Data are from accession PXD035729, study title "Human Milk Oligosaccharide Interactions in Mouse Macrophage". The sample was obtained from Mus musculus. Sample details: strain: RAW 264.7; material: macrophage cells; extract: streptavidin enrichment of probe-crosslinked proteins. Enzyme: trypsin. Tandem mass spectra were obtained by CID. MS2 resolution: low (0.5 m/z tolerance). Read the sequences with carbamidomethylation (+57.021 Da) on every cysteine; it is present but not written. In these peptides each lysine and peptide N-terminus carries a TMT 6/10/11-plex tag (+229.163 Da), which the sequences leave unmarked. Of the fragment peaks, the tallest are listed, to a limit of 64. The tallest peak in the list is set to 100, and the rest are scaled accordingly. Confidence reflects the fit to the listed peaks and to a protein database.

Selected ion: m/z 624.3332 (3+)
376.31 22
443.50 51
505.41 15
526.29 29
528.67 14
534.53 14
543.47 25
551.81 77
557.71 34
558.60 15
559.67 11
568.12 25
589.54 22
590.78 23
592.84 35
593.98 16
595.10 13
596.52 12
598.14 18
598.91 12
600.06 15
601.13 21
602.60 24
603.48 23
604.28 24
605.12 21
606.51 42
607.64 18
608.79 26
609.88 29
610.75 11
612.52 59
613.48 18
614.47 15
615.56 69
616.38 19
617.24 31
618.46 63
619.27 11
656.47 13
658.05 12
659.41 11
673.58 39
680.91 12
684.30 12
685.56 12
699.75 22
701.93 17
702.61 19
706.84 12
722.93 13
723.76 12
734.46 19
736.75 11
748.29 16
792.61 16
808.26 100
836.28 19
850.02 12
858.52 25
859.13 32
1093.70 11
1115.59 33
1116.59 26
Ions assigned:
y5	526.29
y11^2	615.56
b6^2	443.50
b8^2	543.47
b9^2	617.24
b10^2	673.58
b11^2	701.93
b13^2	808.26
b14^2	858.52
parent-H2O^3	618.46
Leading candidate: RLAAEDVTFIGPDTH 55%; alternatively another sequence or form 45%